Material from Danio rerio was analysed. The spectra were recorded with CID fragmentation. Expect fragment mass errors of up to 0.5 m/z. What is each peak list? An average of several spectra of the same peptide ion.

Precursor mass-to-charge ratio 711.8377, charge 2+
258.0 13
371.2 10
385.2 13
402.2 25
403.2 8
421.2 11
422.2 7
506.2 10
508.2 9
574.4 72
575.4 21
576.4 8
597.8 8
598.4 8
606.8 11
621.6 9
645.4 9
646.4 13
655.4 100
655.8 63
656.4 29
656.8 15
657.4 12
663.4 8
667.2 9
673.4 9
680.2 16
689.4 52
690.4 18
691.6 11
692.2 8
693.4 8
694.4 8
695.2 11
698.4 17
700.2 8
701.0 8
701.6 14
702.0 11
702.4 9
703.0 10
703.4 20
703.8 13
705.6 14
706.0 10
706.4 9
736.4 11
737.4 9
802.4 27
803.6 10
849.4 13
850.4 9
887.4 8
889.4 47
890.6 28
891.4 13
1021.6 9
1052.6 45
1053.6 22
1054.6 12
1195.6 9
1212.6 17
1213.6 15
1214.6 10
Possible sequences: {"IPC[Carbamidomethyl]YSLDGDNIR": "very high"}
Molecular formula: C60H95N17O21S; Matched intensity: 54%; Bond coverage: 8 of 11; Residues whose order the peaks leave open: G8-D9, N10-R12
Annotation: b3 (371.2), y3-NH3 (385.2), y3 (402.2), y3 isotope (403.2), a4 (506.2), y5 (574.4), y5 isotope (575.4), y10-H2O^2 (597.8), y10^2 (606.8), y11^2 (655.4), y6 (689.4), y6 isotope (690.4), y7 (802.4), y7 isotope (803.6), b7 (849.4), b7 isotope (850.4), y8 (889.4), y8 isotope (890.6), b9 (1021.6), y9 (1052.6), y9 isotope (1053.6), y10 (1212.6), y10 isotope (1213.6)